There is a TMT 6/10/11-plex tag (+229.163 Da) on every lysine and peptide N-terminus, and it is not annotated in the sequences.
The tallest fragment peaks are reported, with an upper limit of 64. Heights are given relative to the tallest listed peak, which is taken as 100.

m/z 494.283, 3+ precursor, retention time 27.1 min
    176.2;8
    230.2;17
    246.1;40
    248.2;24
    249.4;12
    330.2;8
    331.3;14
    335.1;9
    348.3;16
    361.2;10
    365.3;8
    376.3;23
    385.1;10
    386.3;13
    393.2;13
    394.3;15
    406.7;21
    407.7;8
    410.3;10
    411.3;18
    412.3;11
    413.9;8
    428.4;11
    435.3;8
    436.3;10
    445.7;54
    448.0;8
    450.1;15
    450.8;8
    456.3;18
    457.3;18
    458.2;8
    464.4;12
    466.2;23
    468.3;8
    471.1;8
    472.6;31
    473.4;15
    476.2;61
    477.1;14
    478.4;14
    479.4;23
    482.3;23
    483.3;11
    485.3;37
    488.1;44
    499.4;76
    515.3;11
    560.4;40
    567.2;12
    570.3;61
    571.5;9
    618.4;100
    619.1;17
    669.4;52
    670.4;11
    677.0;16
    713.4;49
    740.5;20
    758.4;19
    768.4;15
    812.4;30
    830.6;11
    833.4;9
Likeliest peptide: DQPVELLNPAR
Confidence: moderate, 80%
Precursor neutral mass: 1479.827 Da
Fragment matches:
| m/z | ion |
|---|---|
| 246.1 | y2 |
| 406.7 | y7++ |
| 456.3 | y8++ or b6++ |
| 457.3 | y4 |
| 570.3 | y5 or b3 |
| 618.4 | b9++ |
| 669.4 | b4 |
| 670.4 | b4 M+1 |
| 812.4 | y7 |

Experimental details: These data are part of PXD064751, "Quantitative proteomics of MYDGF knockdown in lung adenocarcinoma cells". Sampled organism(s): Homo sapiens. Cleaved with trypsin. MS2 spectra: CID, acquired on Orbitrap Fusion Lumos. Fragment m/z values are accurate only to about 0.5.